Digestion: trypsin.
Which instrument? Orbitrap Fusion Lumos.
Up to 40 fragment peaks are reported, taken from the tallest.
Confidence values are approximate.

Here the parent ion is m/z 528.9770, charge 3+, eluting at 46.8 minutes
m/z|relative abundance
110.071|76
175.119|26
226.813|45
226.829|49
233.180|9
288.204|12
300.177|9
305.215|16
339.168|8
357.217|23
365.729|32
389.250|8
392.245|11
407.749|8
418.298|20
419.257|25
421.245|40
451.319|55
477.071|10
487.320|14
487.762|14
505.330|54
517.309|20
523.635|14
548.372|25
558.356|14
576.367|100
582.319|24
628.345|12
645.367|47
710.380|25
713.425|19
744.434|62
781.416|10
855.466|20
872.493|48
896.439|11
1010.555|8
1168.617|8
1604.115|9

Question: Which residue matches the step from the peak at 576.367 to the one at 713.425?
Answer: Difference 137.058, in line with histidine (H) (residue mass 137.059).

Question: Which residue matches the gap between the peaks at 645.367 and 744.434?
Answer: That is a gap of 99.067, so it matches valine (V) (residue mass 99.068).

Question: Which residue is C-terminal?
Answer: R, that is, arginine.

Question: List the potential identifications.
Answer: (+304.21)-LSAHQVQQTLR
Confidence: 0.99

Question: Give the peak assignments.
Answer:
ion	m/z
y1	175.119
y2	288.204
y3	389.250
y4	517.309
y5	645.367
y6	744.434
y7	872.493
b1	418.298
b2	505.330
b3	576.367
b4	713.425
b4^2+	357.217
b5^2+	421.245
y5-NH3	628.345
y7-NH3	855.466
b2-H2O	487.320
b3-H2O	558.356
a3	548.372
immonium H	110.071
intact tag	305.215

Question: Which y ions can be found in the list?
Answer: y1, y2, y3, y4, y5, y6 and y7.

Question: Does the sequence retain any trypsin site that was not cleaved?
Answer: No.